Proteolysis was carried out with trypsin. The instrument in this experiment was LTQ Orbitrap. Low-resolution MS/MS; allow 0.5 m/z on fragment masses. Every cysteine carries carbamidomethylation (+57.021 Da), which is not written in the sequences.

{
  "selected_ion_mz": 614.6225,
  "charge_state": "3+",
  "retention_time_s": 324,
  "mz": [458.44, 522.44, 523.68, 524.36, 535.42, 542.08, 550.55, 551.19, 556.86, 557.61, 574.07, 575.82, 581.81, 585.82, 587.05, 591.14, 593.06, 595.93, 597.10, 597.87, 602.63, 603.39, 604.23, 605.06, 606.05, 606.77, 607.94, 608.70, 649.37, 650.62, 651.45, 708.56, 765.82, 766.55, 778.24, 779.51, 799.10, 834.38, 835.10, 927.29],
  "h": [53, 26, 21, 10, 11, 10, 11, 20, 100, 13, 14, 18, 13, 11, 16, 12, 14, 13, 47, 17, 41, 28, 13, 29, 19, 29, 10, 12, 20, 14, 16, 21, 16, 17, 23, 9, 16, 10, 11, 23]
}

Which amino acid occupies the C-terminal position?
It is arginine (R).

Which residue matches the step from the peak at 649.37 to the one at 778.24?
The step is 128.87; glutamate (E) has residue mass 129.04 and matches it.

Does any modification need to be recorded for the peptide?
No modification to report.

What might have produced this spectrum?
SSHDDKEKHENFVNR, probability 0.99

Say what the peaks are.
649.37 [y5], 778.24 [y6], 458.44 [y7(2+)], 522.44 [y8(2+)], 708.56 [y11(2+)], 765.82 [y12(2+)], 542.08 [b5], 799.10 [b7], 927.29 [b8], 597.10 [b10(2+)], 556.86 [y13(3+) or b14(3+)], 834.38 [b14(2+) or y13(2+)], 608.70 [parent-H2O(3+)]

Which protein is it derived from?
PrkA family serine protein kinase (C0Q88_24890, A0A2A4A9I3, Ralstonia pickettii), residues 601 to 615 (other genes whose proteins hold it: 1).

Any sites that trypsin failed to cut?
2, C-terminal to K6 and K8.

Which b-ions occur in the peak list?
b5, b7, b8 and b10.

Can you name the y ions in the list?
y5, y6, y7, y8, y11 and y12.